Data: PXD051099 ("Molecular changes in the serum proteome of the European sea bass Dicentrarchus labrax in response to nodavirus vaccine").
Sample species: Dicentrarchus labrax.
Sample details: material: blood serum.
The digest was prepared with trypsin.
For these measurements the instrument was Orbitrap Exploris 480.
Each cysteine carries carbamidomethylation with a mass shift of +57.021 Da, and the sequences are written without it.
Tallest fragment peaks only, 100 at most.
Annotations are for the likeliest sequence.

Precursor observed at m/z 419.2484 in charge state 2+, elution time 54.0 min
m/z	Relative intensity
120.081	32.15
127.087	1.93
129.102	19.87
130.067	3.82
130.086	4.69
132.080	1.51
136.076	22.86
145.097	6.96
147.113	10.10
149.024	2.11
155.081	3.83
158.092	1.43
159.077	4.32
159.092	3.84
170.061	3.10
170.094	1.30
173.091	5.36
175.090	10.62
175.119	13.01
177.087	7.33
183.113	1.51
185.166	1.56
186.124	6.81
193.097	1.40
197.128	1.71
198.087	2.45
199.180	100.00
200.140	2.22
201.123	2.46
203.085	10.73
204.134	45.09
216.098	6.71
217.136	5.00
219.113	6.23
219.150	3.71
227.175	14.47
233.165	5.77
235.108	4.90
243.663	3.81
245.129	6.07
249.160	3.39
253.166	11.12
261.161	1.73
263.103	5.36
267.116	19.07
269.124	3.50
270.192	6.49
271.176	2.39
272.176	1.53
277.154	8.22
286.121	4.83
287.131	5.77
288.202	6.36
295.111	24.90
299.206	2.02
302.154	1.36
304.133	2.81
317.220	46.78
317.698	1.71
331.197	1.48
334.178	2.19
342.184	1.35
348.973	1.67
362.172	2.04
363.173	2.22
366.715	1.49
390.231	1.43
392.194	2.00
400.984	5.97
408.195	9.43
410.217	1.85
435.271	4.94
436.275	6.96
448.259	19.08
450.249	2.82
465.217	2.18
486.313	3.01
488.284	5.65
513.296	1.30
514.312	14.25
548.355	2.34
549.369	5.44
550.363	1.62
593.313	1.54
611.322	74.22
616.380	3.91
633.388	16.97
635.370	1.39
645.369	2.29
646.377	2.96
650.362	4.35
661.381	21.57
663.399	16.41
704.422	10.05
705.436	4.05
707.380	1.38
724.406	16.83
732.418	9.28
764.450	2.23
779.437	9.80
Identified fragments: y1 (147.113), y2 (204.134), y3 (317.220), y4 (448.259), y5 (611.322), y6 (724.406), b2 (227.175), y1-H2O (129.102), y1-NH3 (130.086), y2-H2O (186.124), y3-H2O (299.206), y6-NH3 (707.380), a2 (199.180), int. ML-CO (217.136), int. ML (245.129), int. IY-CO (249.160), int. YM-CO (267.116), int. IY (277.154), int. YM (295.111), int. MLG (302.154), int. IYM (408.195), int. YMLG (465.217), immonium Y (136.076)
Likeliest peptide: LIYMLGK
Conf.: 99%
Modifications: none; Chemical formula: C40H68N8O9S; Precursor mass error: -0.9 ppm; Explained intensity: 54%; Cleavages seen: 6 of 6; From protein: Complement component c3b, tandem duplicate 1 (LOC127354096, A0A8C4GSL5); Protein positions: 1738-1744; Residues the ladder does not order: none